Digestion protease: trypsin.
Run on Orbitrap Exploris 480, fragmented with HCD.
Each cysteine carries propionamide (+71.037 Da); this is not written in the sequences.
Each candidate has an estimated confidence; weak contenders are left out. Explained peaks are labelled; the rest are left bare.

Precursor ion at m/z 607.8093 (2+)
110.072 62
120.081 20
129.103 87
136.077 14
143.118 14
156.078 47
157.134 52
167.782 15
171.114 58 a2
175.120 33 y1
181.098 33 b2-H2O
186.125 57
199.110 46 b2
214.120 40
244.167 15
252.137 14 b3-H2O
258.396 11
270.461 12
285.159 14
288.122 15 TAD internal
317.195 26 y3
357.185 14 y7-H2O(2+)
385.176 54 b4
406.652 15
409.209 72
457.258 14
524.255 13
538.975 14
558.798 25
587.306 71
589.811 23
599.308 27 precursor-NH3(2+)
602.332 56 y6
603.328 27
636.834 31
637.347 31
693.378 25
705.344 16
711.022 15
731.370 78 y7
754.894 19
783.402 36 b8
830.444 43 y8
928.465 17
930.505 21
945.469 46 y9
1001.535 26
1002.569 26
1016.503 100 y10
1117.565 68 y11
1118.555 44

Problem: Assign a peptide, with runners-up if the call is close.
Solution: PTADVEGLDAAR, probability 99%

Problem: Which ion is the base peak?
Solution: Identity of m/z 1016.503: y10 - the last 10 residues (ADVEGLDAAR), charge 1+.